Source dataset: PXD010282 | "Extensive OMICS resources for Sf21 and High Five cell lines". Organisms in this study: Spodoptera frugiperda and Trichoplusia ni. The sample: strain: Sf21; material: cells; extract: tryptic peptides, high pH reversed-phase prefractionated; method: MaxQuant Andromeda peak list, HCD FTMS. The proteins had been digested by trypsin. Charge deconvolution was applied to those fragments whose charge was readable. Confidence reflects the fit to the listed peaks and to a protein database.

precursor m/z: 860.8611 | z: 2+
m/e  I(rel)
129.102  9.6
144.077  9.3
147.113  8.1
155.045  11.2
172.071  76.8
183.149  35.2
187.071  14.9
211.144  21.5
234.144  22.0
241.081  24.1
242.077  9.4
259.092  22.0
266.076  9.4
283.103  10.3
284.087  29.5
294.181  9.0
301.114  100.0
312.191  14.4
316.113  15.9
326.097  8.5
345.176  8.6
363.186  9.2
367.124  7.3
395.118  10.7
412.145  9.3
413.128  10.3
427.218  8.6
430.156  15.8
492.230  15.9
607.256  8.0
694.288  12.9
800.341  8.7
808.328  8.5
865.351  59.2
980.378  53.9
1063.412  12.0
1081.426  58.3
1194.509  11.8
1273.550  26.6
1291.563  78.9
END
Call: NGEEPLTN(+0.98)GNSDEESK
Confidence: 0.99
Other contenders: none close
PTMs: deamidation on N8
Calculated mass: 1719.7071 Da
Precursor error: +0.3 ppm
Intensity explained: 94%
Observed mass: 1719.708 Da
Residues whose order the peaks leave open: N1-G2
Ions assigned: y1-H2O 129.10 | a2 144.08 | y1 147.11 | b2-NH3 155.05 | b2 172.07 | int(PL-CO) 183.15 | int(GE) 187.07 | int(PL) 211.14 | y2 234.14 | int(EE-H2O) 241.08 | int(EE) 259.09 | b3-H2O 283.10 | b3-NH3 284.09 | int(PLT-H2O) 294.18 | b3 301.11 | int(PLT) 312.19 | int(GEE) 316.11 | y3-H2O 345.18 | y3 363.19 | b4-H2O 412.15 | b4-NH3 413.13 | int(PLTN(+0.98)) 427.22 | b4 430.16 | y4 492.23 | y5 607.26 | y6 694.29 | y7 808.33 | y8 865.35 | y9 980.38 | y10-H2O 1063.41 | y10 1081.43 | y11 1194.51 | y12-H2O 1273.55 | y12 1291.56